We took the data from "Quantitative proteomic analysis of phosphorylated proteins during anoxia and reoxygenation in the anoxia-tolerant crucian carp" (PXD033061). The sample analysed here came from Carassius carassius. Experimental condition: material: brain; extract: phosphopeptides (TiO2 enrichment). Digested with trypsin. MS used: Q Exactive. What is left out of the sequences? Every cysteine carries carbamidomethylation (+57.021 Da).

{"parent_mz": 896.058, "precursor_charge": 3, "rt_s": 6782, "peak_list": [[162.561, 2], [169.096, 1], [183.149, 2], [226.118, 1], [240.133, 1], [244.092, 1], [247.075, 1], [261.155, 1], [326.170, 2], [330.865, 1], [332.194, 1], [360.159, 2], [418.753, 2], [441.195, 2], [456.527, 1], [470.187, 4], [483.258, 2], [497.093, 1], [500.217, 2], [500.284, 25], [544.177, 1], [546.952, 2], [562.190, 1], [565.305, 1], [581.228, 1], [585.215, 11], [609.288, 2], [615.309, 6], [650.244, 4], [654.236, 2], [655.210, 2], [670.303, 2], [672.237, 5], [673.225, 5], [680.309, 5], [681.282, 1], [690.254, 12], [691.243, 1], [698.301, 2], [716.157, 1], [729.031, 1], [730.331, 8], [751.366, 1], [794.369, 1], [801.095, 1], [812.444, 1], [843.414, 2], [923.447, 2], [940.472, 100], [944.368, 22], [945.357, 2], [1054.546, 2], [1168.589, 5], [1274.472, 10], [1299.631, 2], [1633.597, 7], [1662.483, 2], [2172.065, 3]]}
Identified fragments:
| m/z | ion |
|---|---|
| 261.155 | y2 +NK |
| 332.194 | y3 +A |
| 500.284 | y5 +PA |
| 615.309 | y6 +D |
| 730.331 | y7 +D |
| 843.414 | y8 +L |
| 940.472 | y9 +P |
| 1168.589 | y11 +DI |
| 1299.631 | y12 +M |
| 244.092 | b2 +NE |
| 562.190 | b5 +GCT |
| 690.254 | b6 +Q |
| 1274.472 | b11 |
| 1633.597 | b14 +IMD |
| 483.258 | y5-17 |
| 923.447 | y9-17 |
| 544.177 | b5-18 |
| 672.237 | b6-18 |
| 673.225 | b6-17 |
| 169.096 | int PA |
| 226.118 | int QP |
| 240.133 | int PAA |
| 247.075 | int MD |
| 326.170 | int DIP |
| 360.159 | int DIM |
| 441.195 | int PLDD |
| 470.187 | int PQDE |
| 585.215 | int PQDED |
| 609.288 | int PLDDPA |
| 698.301 | int PQDEDI |
Candidate: NEGCTQPQDEDIMDIPLDDPAANK, 99%
Chemical formula: C109H172N30O45S2; Explained intensity: 76%; Bonds covered: 14 of 23; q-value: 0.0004; Stretches of unproven order: N1-E2, G3-T5, P7-D11, P20-A21, N23-K24